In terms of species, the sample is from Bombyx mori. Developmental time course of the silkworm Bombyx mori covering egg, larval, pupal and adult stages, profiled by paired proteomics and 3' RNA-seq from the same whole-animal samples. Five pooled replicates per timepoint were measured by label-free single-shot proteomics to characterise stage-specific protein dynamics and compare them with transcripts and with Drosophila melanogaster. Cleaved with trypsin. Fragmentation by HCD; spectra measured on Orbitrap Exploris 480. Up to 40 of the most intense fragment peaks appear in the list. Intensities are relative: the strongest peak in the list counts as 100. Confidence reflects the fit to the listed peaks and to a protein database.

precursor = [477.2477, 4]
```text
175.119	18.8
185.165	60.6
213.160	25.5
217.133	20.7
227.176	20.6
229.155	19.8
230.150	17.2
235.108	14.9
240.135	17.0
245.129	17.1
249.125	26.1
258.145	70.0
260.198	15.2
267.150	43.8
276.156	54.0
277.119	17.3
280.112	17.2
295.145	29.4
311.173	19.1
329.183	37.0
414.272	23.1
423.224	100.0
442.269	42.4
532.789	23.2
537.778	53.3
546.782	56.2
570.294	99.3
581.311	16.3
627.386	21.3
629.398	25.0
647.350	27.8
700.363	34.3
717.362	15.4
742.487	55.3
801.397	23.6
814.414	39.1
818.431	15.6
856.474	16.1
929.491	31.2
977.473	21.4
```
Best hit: KAELEETKYPFFFEK
Certainty: firm
Chemical formula: C92H132N18O26 | Calculated mass: 1904.9560 Da | Intensity explained: 66% | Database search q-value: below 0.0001 | Protein match: glutathione transferase (GST sigma, Q5CCJ4) | Protein positions: 118-132 | Residues whose order the peaks leave open: K1-E3, E5-T7, E14-K15
Explained peaks:
217.133	PF-CO internal
230.150	TK internal
245.129	PF internal
249.125	FE-CO internal
258.145	y(2)-H2O
267.150	FF-CO internal
276.156	y(2)
277.119	FE internal
295.145	FF internal
311.173	b(3)-H2O
329.183	b(3)
414.272	a(4)
423.224	y(3)
442.269	b(4)
537.778	b(9)-H2O 2+
546.782	b(9) 2+
570.294	y(4)
717.362	y(5)
801.397	b(7)
814.414	y(6)
929.491	b(8)
977.473	y(7)